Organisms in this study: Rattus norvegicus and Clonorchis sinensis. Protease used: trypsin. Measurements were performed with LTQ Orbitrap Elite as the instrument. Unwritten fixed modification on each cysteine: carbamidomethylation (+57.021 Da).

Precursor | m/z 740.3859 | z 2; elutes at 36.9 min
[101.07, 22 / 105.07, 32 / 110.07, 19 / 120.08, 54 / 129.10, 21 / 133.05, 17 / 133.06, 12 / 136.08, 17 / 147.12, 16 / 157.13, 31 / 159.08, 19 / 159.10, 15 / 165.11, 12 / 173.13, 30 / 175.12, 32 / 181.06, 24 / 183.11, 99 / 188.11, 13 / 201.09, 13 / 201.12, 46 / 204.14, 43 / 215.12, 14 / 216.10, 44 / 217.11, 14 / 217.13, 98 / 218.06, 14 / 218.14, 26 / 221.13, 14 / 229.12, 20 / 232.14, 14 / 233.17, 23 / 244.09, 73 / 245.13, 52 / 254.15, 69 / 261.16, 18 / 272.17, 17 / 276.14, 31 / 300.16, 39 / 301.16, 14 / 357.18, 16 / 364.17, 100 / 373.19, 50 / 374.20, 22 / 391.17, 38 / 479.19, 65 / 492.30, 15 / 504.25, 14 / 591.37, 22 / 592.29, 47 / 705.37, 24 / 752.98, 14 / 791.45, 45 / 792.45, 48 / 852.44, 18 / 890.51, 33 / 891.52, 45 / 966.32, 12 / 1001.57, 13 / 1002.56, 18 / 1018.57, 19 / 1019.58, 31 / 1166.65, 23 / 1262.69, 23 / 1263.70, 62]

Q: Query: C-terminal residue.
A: It is lysine (K).

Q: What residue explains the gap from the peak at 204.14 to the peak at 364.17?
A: The two peaks differ by 160.03; this matches cysteine (C) with carbamidomethylation, residue mass 160.03.

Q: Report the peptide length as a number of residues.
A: It has 13 residues.

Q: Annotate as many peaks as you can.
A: {"147.12": "y1 +K", "204.14": "y2 +G", "364.17": "y3 +C", "479.19": "y4 +D", "592.29": "y5 +L", "705.37": "y6 +I", "852.44": "y7 +F", "201.12": "b2 +IS", "272.17": "b3 +A", "1001.57": "b9", "129.10": "y1-H2O", "183.11": "b2-H2O", "254.15": "b3-H2O", "173.13": "a2", "300.16": "int(ALD)", "391.17": "int(DQF)", "101.07": "immonium Q", "120.08": "immonium F"}

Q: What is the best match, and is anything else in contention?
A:
* ISALDQFILDCGK [99%]

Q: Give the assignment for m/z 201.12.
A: The annotation at m/z 201.12 is b2, which stands for the first 2 residues (IS), charge 1+.

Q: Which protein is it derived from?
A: Myoferlin (CSKR_201251, A0A8T1MNR8, Clonorchis sinensis), residues 673 to 685 (not unique: other genes encoding it, 1).

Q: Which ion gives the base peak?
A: The peak at m/z 364.17 is y3: the last 3 residues (CGK), charge 1+.